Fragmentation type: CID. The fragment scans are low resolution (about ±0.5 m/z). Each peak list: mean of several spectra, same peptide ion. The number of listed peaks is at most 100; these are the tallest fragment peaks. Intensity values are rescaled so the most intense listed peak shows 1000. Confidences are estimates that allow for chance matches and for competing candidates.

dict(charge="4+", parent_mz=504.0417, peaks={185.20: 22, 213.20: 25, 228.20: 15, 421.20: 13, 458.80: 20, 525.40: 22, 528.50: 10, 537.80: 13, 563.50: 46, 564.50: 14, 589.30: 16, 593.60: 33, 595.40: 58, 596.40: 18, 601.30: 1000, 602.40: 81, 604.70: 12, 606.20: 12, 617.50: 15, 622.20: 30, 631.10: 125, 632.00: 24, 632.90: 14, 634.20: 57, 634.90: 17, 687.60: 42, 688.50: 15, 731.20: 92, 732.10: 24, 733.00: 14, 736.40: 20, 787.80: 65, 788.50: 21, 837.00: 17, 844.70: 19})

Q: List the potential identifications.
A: LVLNISLGESGDRLTRAAK (very strong)

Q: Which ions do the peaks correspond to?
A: 185.20 = a2; 213.20 = b2; 563.50 = y16(3+); 601.30 = y17(3+); 631.10 = y12(2+); 634.20 = y18(3+); 687.60 = y13(2+); 731.20 = y14(2+); 787.80 = y15(2+)

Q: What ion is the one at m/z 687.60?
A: m/z 687.60 is assigned as y13(2+), that is, the last 13 residues (LGESGDRLTRAAK), charge 2+.

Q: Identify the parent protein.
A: Large ribosomal subunit protein uL5A (rpl1101, P0CT77), residues 17 to 35 (other genes whose proteins hold it: 1).

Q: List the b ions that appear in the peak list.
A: b2.

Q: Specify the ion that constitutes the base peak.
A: Identity of m/z 601.30: y17(3+) - the last 17 residues (LNISLGESGDRLTRAAK), charge 3+.